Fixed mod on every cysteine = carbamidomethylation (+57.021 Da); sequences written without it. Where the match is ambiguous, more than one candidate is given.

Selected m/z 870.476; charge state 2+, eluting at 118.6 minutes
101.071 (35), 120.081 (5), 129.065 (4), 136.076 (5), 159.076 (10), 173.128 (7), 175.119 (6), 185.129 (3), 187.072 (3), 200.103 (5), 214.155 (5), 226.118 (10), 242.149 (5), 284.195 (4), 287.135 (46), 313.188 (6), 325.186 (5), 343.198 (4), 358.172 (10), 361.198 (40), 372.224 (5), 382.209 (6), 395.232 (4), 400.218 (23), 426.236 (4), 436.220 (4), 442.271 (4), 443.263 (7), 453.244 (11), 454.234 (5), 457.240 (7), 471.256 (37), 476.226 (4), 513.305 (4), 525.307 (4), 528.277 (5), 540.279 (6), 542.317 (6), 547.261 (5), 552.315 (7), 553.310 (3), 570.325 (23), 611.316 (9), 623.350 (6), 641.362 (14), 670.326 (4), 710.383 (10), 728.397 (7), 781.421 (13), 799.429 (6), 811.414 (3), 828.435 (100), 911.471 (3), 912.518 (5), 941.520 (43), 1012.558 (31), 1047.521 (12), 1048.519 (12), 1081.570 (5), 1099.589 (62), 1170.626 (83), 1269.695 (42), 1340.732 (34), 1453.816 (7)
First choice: SAQIAVASAIPALADWR
Chance of being right: 0.99
Also possible: none
PTMs: none | Cleavages seen: 13 of 16 | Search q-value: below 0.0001 | Neutral mass: 1738.937 Da
Fragment ions: 828.435: y(7), 1170.626: y(11), 1099.589: y(10), 287.135: b(3), 941.520: y(8), 1269.695: y(12), 361.198: y(2), 471.256: b(5), 101.071: imm(Q), 1340.732: y(13), 1012.558: y(9), 400.218: b(4), 570.325: b(6), 641.362: b(7), 781.421: b(9)-H2O, 453.244: b(5)-H2O, 159.076: b(2), 710.383: b(8)-H2O, 1453.816: y(14), 443.263: a(5), 552.315: b(6)-H2O, 728.397: b(8), 175.119: y(1), 313.188: internal-AQI, 799.429: b(9), 382.209: b(4)-H2O, 623.350: b(7)-H2O, 372.224: a(4), 1081.570: y(10)-H2O, 242.149: internal-QI, 200.103: internal-AQ, 454.234: b(5)-NH3, 547.261: y(4), 912.518: b(10), 214.155: internal-QI-CO, 343.198: internal-ASAI, 476.226: y(3), 284.195: internal-IAV, 811.414: y(7)-NH3, 185.129: internal-IA, 187.072: internal-AD

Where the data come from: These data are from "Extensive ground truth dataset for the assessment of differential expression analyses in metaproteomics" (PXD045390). The peptides come from proteins digested with trypsin. Which instrument and fragmentation? Orbitrap Exploris 480 and HCD.